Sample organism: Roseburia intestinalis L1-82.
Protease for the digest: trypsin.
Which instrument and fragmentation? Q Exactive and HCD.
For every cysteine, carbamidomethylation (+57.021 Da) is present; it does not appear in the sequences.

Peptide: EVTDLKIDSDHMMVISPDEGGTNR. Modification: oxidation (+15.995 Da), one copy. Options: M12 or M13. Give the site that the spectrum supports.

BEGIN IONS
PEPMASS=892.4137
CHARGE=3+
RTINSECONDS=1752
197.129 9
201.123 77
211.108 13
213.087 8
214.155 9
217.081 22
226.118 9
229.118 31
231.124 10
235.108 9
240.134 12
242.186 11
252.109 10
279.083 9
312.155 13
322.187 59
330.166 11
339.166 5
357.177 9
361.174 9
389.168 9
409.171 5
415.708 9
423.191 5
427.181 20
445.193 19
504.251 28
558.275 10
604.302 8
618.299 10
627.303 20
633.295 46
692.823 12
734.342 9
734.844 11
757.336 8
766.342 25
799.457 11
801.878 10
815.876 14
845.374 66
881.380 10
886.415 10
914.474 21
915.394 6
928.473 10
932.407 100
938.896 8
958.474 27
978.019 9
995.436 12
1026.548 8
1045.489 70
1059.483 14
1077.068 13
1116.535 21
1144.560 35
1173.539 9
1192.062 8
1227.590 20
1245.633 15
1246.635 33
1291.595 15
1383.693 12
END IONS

Localization to M13 is in line with b12++ at 692.823 and y12 at 1291.595; localization to M12 is not. The site is M13, and the peptide is written EVTDLKIDSDHMM[+15.9949]VISPDEGGTNR.

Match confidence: 99%
Peak labels: 201.123 a2, 211.108 b2-H2O, 213.087 internal PD, 217.081 internal TD, 229.118 b2, 242.186 internal LK, 279.083 internal MM[+15.9949], 312.155 b3-H2O, 330.166 b3, 423.191 y8++, 427.181 b4-H2O, 445.193 b4, 504.251 y5, 558.275 b5, 618.299 b11-H2O++, 627.303 b11++, 633.295 y6, 692.823 b12++, 757.336 b13-H2O++, 766.342 b13++, 799.457 b7, 815.876 b14++, 845.374 y8, 881.380 y16++, 886.415 p-H2O+++, 914.474 b8, 932.407 y9, 938.896 y17++, 995.436 y18++, 1045.489 y10, 1059.483 y19++, 1116.535 b10, 1144.560 y11, 1173.539 y21++, 1227.590 y12-CH4SO, 1291.595 y12